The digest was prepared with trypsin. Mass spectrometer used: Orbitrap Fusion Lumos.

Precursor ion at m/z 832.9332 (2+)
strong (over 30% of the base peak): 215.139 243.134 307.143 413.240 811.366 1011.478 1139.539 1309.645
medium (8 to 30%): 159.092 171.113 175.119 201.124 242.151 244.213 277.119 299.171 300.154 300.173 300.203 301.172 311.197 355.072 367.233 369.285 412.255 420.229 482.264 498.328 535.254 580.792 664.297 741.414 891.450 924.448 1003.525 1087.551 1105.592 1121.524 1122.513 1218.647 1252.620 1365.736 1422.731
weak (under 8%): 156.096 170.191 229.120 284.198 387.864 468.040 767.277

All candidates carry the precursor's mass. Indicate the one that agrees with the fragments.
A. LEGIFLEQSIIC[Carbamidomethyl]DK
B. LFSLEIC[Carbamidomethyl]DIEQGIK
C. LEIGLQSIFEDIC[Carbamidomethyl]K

C: LEIGLQSIFEDIC[Carbamidomethyl]K.

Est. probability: 0.99
Annotated peaks: 171.113 IG internal, 201.124 SI internal, 215.139 a_2, 229.120 DI internal, 242.151 LQ internal, 243.134 b_2, 277.119 FE internal, 284.198 IGL internal, 299.171 GLQ internal, 300.154 EIG internal, 307.143 y_2, 412.255 IGLQ internal, 413.240 b_4, 420.229 y_3, 535.254 y_4, 664.297 y_5, 741.414 b_7, 811.366 y_6, 924.448 y_7, 1011.478 y_8, 1121.524 y_9-H2O, 1122.513 y_9-NH3, 1139.539 y_9, 1252.620 y_10, 1309.645 y_11, 1422.731 y_12